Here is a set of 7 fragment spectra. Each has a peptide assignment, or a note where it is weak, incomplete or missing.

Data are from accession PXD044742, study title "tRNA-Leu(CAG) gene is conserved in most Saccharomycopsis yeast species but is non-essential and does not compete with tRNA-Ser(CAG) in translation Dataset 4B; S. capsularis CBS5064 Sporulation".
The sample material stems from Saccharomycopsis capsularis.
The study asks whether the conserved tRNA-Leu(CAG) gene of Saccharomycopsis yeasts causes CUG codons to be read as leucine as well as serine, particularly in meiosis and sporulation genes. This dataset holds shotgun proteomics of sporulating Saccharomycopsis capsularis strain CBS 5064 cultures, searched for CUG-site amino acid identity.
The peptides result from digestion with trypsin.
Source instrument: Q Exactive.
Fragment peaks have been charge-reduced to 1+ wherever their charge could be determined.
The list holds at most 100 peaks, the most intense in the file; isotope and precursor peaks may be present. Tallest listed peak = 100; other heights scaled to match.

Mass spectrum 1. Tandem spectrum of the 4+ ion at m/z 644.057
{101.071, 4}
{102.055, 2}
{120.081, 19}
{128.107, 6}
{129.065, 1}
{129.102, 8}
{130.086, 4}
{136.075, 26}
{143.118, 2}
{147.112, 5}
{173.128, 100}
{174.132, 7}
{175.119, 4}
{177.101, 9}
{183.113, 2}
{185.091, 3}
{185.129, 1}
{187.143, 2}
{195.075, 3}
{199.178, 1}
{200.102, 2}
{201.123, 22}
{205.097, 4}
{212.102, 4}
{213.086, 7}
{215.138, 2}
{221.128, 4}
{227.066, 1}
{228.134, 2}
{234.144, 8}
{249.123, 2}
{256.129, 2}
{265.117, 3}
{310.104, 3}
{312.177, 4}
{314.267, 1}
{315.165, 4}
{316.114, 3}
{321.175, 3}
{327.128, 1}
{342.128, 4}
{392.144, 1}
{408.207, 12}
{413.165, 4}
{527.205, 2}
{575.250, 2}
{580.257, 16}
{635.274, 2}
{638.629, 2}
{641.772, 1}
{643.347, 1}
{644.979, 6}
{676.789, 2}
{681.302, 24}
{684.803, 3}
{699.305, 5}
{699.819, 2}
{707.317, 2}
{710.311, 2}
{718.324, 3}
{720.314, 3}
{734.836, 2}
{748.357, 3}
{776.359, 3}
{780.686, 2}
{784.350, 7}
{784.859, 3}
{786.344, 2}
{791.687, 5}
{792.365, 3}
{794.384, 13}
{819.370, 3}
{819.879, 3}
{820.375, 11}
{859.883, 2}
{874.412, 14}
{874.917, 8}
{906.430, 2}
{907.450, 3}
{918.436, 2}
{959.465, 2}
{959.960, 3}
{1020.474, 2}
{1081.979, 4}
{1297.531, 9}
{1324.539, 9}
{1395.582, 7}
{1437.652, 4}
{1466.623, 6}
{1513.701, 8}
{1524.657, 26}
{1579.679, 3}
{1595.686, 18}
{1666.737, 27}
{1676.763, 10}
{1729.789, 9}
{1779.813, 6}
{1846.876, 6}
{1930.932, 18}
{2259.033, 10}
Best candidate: none found

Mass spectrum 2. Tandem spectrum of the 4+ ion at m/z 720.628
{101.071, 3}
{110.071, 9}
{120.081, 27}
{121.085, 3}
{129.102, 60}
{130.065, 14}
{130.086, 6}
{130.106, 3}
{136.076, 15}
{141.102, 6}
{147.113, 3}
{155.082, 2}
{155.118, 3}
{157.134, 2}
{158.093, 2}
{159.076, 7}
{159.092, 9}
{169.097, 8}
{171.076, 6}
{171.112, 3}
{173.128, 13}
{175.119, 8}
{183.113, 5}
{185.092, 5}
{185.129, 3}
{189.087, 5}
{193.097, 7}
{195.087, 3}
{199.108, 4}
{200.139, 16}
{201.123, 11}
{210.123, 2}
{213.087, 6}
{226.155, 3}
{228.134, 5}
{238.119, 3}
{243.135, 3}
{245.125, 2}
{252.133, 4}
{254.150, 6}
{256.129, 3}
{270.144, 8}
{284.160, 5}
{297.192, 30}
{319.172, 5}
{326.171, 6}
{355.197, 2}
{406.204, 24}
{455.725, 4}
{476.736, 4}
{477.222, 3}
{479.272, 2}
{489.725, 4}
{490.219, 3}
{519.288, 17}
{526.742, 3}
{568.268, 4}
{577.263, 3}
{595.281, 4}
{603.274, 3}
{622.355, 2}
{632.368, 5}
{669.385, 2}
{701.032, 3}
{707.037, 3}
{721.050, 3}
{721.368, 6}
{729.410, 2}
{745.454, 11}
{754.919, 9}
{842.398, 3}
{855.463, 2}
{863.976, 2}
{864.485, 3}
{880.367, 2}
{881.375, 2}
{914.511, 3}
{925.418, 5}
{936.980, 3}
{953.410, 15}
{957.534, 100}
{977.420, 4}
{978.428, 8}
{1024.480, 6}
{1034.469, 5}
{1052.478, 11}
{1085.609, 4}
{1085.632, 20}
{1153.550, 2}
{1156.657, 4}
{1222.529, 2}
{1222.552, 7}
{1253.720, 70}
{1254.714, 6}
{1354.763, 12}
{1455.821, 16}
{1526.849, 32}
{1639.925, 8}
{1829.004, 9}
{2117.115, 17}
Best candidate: GTLEGHN[+0.9840]GWVTSLATTPAKPDLLLSGSR
Probability: 95%
Theoretical neutral mass: 2878.4825 Da
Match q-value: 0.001
Protein: Small ribosomal subunit protein RACK1 (DASC09_035280, A0AAV5QN41)
Residues: 11-38
Order not shown by the fragments: G1-T2, L3-H6, G8-W9, P20-D21, G26-S27
Fragment assignments:
m/z 175.119: y1
m/z 319.172: y3
m/z 406.204: y4
m/z 519.288: y5
m/z 632.368: y6
m/z 745.454: y7
m/z 957.534: y9
m/z 479.272: y9++
m/z 1085.632: y10
m/z 1156.657: y11
m/z 1253.720: y12
m/z 1354.763: y13
m/z 1455.821: y14
m/z 1526.849: y15
m/z 1639.925: y16
m/z 863.976: y17++
m/z 914.511: y18++
m/z 1085.609: y21++
m/z 159.076: b2
m/z 595.281: b6
m/z 953.410: b9
m/z 1052.478: b10
m/z 526.742: b10++
m/z 577.263: b11++
m/z 158.093: y1-NH3
m/z 245.125: y2-NH3
m/z 754.919: y15-H2O++
m/z 855.463: y17-NH3++
m/z 254.150: b3-H2O
m/z 1034.469: b10-H2O
m/z 568.268: b11-H2O++
m/z 1222.552: b12-H2O
m/z 925.418: a9
m/z 1024.480: a10
m/z 141.102: internal PA-CO
m/z 157.134: internal LA-CO
m/z 169.097: internal PA
m/z 171.076: internal TS-H2O
m/z 171.112: internal TP-CO
m/z 173.128: internal VT-CO
m/z 183.113: internal VT-H2O
m/z 185.092: internal PD-CO
m/z 185.129: internal LA
m/z 189.087: internal TS
m/z 195.087: internal GH
m/z 199.108: internal TP
m/z 200.139: internal AK
m/z 201.123: internal VT
m/z 213.087: internal PD
m/z 226.155: internal KP
m/z 243.135: internal LE
m/z 252.133: internal TPA-H2O
m/z 270.144: internal TPA
m/z 297.192: internal PAK
m/z 326.171: internal PDL
m/z 622.355: internal PAKPDL
m/z 110.071: Imm-H
m/z 159.092: Imm-W
m/z 864.485: y17++ isotope
m/z 1254.714: y12 isotope

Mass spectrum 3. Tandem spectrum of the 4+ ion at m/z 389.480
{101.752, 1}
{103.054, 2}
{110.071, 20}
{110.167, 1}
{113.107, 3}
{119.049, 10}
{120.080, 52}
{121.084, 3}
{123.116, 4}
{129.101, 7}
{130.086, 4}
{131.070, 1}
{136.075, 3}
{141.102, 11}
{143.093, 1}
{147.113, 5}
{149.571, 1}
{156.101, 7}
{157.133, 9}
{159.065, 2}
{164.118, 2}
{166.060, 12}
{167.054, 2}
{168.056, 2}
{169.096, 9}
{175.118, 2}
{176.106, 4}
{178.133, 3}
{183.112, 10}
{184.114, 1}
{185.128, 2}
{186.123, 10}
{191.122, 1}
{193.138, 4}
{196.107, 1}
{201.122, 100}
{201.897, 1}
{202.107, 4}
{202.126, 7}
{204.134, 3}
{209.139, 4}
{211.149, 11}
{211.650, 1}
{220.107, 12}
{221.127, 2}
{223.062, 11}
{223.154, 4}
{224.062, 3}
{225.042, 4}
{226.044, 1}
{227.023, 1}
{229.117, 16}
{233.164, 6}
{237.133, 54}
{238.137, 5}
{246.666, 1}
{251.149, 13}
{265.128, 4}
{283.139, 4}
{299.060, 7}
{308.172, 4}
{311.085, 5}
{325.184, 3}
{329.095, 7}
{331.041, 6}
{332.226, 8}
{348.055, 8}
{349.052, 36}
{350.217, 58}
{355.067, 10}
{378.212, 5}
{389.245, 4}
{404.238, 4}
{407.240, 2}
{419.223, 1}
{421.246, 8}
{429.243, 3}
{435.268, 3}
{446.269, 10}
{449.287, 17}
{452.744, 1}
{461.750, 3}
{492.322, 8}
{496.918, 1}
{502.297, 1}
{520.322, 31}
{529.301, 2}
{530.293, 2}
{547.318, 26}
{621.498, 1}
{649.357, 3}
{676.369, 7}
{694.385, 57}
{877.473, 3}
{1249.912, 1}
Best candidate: VHLVAIDIFTNK[+57.0215]K
Probability: 75%
Fragment assignments:
m/z 147.113: y1
m/z 332.226: y2
m/z 446.269: y3
m/z 547.318: y4
m/z 183.112: y4+++
m/z 694.385: y5
m/z 404.238: y6++
m/z 461.750: y7++
m/z 308.172: y7+++
m/z 237.133: b2
m/z 350.217: b3
m/z 449.287: b4
m/z 520.322: b5
m/z 129.101: y1-H2O
m/z 130.086: y1-NH3
m/z 429.243: y3-NH3
m/z 529.301: y4-H2O
m/z 530.293: y4-NH3
m/z 676.369: y5-H2O
m/z 452.744: y7-H2O++
m/z 209.139: a2
m/z 157.133: internal AI-CO
m/z 185.128: internal AI
m/z 201.122: internal ID-CO
m/z 223.154: internal HL-CO
m/z 229.117: internal ID
m/z 251.149: internal HL
m/z 110.071: Imm-H
m/z 120.080: Imm-F
m/z 121.084: Imm-F isotope
m/z 202.126: internal ID-CO isotope
m/z 238.137: b2 isotope

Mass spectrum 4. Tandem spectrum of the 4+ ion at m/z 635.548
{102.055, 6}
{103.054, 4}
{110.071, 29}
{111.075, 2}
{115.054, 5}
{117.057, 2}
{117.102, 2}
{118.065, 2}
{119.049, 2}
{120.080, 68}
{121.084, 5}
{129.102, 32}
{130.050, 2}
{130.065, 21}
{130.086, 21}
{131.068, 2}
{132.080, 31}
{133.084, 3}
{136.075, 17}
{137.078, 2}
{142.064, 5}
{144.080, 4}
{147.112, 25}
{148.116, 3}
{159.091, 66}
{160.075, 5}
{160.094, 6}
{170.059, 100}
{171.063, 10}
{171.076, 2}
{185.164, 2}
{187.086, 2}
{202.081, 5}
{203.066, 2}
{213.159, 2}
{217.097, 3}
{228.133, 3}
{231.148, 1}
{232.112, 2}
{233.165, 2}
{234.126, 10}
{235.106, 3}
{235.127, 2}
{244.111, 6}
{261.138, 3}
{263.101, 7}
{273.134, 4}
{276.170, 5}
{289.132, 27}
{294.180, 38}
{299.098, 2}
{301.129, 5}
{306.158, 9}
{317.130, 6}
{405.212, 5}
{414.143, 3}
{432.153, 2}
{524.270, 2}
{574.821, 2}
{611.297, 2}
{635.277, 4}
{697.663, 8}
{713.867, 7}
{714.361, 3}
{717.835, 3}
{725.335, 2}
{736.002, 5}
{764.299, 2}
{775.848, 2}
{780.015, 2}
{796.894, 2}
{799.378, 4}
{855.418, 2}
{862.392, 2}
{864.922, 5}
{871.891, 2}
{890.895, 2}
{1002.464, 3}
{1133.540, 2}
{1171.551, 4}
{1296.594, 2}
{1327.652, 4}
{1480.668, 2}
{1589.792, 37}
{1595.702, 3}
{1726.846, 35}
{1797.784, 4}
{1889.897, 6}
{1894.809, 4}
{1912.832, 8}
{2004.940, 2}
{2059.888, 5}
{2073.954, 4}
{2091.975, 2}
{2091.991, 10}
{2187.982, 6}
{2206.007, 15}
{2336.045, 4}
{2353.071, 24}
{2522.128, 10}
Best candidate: not identified

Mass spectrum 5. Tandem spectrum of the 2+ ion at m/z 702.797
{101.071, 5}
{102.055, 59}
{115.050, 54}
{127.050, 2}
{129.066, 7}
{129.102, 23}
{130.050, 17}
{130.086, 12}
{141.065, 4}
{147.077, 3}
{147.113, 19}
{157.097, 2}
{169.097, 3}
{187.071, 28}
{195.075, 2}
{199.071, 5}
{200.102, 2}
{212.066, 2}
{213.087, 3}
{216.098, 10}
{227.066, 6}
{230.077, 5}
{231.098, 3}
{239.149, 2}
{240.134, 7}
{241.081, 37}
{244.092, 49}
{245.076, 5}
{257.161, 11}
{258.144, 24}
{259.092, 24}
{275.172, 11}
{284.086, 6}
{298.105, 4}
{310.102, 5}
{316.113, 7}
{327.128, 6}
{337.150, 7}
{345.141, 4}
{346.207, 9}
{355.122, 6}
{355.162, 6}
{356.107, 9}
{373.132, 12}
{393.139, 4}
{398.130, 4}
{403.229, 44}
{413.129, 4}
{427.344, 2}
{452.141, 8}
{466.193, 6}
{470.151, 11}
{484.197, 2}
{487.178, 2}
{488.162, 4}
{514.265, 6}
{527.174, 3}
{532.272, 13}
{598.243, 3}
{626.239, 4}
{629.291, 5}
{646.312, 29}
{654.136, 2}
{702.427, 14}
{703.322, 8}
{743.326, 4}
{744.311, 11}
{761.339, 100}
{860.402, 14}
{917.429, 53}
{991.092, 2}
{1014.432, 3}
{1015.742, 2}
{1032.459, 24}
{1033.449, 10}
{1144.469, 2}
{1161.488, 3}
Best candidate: GGEEDGVNNEAADK
Probability: 99%
Theoretical neutral mass: 1403.5801 Da
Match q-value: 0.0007
Protein: Fructose-bisphosphate aldolase (DASC09_045880, A0AAV5QQR6)
Residues: 180-193
Order not shown by the fragments: N8-D13
Fragment assignments:
m/z 147.113: y1
m/z 761.339: y7
m/z 860.402: y8
m/z 917.429: y9
m/z 1032.459: y10
m/z 1161.488: y11
m/z 115.050: b2
m/z 244.092: b3
m/z 373.132: b4
m/z 488.162: b5
m/z 129.102: y1-H2O
m/z 130.086: y1-NH3
m/z 629.291: y6-H2O
m/z 743.326: y7-H2O
m/z 744.311: y7-NH3
m/z 1014.432: y10-H2O
m/z 1144.469: y11-NH3
m/z 355.122: b4-H2O
m/z 470.151: b5-H2O
m/z 527.174: b6-H2O
m/z 626.239: b7-H2O
m/z 216.098: a3
m/z 345.141: a4
m/z 157.097: internal GV
m/z 187.071: internal GE
m/z 227.066: internal ED-H2O
m/z 231.098: internal EE-CO
m/z 241.081: internal EE-H2O
m/z 245.076: internal ED
m/z 259.092: internal EE
m/z 298.105: internal GEE-H2O
m/z 316.113: internal GEE
m/z 102.055: Imm-E

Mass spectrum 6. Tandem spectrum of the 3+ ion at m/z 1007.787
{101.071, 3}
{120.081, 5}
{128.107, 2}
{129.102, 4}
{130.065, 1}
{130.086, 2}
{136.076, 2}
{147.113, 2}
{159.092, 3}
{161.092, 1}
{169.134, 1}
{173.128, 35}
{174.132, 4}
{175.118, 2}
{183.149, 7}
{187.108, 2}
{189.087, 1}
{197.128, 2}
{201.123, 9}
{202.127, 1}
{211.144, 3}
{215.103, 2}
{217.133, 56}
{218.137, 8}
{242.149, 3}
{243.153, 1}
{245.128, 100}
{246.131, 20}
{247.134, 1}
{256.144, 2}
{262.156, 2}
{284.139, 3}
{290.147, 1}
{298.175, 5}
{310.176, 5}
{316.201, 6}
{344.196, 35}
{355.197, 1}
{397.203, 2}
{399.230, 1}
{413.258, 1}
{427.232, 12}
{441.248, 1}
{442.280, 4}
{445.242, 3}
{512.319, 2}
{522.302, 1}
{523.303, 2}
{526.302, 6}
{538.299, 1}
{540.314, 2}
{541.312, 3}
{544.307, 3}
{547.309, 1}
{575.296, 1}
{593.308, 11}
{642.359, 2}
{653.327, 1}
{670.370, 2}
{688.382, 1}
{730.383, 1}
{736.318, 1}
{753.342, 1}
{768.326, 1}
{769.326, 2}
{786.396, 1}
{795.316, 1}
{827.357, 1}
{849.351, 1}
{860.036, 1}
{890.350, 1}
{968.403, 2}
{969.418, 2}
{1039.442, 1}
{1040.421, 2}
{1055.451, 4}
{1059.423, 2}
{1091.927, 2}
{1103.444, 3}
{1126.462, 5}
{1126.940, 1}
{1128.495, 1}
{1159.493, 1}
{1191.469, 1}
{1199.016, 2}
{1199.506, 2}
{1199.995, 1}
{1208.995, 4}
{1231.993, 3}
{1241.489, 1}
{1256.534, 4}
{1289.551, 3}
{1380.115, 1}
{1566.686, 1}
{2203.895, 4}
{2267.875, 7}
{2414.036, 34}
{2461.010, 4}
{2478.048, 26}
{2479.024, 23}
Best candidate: TVPFVPISGWNGDNM[+15.9949]IEASTNC[+57.0215]PWYK, carrying a sodium ion in place of a proton (+21.982 Da) at an undetermined site
Probability: 35%
Fragment assignments:
m/z 147.113: y1
m/z 310.176: y2
m/z 593.308: y4
m/z 753.342: y5
m/z 1055.451: y8
m/z 769.326: y12++
m/z 2267.875: y19
m/z 2478.048: y21
m/z 201.123: b2
m/z 298.175: b3
m/z 445.242: b4
m/z 544.307: b5
m/z 129.102: y1-H2O
m/z 130.086: y1-NH3
m/z 575.296: y4-H2O
m/z 736.318: y5-NH3
m/z 2203.895: y19-CH4SO
m/z 2414.036: y21-CH4SO
m/z 2461.010: y21-NH3
m/z 427.232: b4-H2O
m/z 526.302: b5-H2O
m/z 173.128: a2
m/z 344.196: internal VPF
m/z 355.197: internal PISG
m/z 441.248: internal PFVP
m/z 120.081: Imm-F
m/z 136.076: Imm-Y
m/z 159.092: Imm-W
m/z 174.132: a2 isotope
m/z 202.127: b2 isotope

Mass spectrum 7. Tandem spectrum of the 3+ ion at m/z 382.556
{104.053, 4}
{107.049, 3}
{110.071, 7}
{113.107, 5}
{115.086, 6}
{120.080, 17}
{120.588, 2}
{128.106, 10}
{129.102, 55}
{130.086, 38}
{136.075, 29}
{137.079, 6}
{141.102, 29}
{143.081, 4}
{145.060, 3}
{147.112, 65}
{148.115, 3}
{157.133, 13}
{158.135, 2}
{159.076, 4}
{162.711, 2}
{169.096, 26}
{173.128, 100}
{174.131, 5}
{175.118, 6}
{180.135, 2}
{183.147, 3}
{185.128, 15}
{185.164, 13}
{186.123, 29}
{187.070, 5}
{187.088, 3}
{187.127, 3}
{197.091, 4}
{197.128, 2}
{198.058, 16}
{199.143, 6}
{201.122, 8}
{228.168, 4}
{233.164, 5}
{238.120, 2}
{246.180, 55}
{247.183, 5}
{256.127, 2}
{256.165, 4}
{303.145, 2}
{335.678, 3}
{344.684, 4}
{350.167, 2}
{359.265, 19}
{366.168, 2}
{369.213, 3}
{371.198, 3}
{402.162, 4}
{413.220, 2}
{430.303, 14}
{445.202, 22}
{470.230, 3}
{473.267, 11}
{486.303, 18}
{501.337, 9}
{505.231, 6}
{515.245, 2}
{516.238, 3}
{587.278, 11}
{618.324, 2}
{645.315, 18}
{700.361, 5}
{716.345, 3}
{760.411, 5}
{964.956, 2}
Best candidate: SIK[+57.0215]SGDAAIVK
Probability: 75%
Fragment assignments:
m/z 147.112: y1
m/z 246.180: y2
m/z 359.265: y3
m/z 180.135: y3++
m/z 430.303: y4
m/z 501.337: y5
m/z 760.411: y8
m/z 201.122: b2
m/z 473.267: b4
m/z 645.315: b6
m/z 716.345: b7
m/z 129.102: y1-H2O
m/z 130.086: y1-NH3
m/z 228.168: y2-H2O
m/z 369.213: b3-NH3
m/z 350.167: b7-NH3++
m/z 173.128: a2
m/z 115.086: internal AA-CO
m/z 143.081: internal AA
m/z 145.060: internal SG
m/z 157.133: internal AI-CO
m/z 159.076: internal DA-CO
m/z 185.128: internal AI
m/z 187.070: internal DA
m/z 256.165: internal AAI
m/z 445.202: internal K[+57.0215]SGD
m/z 148.115: y1 isotope
m/z 158.135: internal AI-CO isotope
m/z 174.131: a2 isotope
m/z 247.183: y2 isotope